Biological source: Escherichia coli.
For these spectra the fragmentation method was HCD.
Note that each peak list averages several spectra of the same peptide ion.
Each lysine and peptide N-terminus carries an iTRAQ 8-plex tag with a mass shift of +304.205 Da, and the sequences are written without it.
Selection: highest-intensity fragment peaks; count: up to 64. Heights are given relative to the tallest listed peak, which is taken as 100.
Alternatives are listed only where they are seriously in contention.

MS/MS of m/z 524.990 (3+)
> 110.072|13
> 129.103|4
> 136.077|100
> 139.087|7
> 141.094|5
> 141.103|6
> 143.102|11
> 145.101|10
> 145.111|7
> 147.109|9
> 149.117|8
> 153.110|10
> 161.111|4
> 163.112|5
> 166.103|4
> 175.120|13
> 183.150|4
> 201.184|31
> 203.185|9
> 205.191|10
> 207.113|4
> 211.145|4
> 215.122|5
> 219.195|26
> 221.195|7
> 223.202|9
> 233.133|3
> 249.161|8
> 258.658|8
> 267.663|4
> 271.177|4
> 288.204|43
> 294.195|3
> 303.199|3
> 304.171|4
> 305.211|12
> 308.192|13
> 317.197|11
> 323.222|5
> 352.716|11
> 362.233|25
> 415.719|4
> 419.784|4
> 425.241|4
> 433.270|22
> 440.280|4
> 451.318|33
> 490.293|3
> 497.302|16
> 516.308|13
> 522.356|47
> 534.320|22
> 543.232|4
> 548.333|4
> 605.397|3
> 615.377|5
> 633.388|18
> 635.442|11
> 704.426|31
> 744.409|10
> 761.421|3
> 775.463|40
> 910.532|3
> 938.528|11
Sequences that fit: {"QTVAAYIAK": "99%"}
Monoisotopic mass: 1571.9497 Da
Intensity explained: 47%
Bonds covered: 8 of 8
From protein: Pyruvate dehydrogenase [ubiquinone] (poxB, P07003)
Protein's organism: Escherichia coli
Peak labels:
> 110.072|13 (n/a)
> 129.103|4 (n/a)
> 136.077|100 (immonium Y)
> 139.087|7 (n/a)
> 141.094|5 (n/a)
> 141.103|6 (n/a)
> 143.102|11 (n/a)
> 145.101|10 (n/a)
> 145.111|7 (n/a)
> 147.109|9 (n/a)
> 149.117|8 (n/a)
> 153.110|10 (n/a)
> 161.111|4 (n/a)
> 163.112|5 (n/a)
> 166.103|4 (n/a)
> 175.120|13 (n/a)
> 183.150|4 (n/a)
> 201.184|31 (n/a)
> 203.185|9 (n/a)
> 205.191|10 (n/a)
> 207.113|4 (n/a)
> 211.145|4 (n/a)
> 215.122|5 (n/a)
> 219.195|26 (n/a)
> 221.195|7 (n/a)
> 223.202|9 (n/a)
> 233.133|3 (n/a)
> 249.161|8 (n/a)
> 258.658|8 (n/a)
> 267.663|4 (n/a)
> 271.177|4 (n/a)
> 288.204|43 (n/a)
> 294.195|3 (n/a)
> 303.199|3 (n/a)
> 304.171|4 (n/a)
> 305.211|12 (tag ion)
> 308.192|13 (n/a)
> 317.197|11 (n/a)
> 323.222|5 (n/a)
> 352.716|11 (n/a)
> 362.233|25 (n/a)
> 415.719|4 (n/a)
> 419.784|4 (n/a)
> 425.241|4 (n/a)
> 433.270|22 (b1)
> 440.280|4 (n/a)
> 451.318|33 (y1)
> 490.293|3 (n/a)
> 497.302|16 (n/a)
> 516.308|13 (b2-H2O)
> 522.356|47 (y2)
> 534.320|22 (b2)
> 543.232|4 (n/a)
> 548.333|4 (n/a)
> 605.397|3 (a3)
> 615.377|5 (b3-H2O)
> 633.388|18 (b3)
> 635.442|11 (y3)
> 704.426|31 (b4)
> 744.409|10 (n/a)
> 761.421|3 (n/a)
> 775.463|40 (b5)
> 910.532|3 (a6)
> 938.528|11 (b6)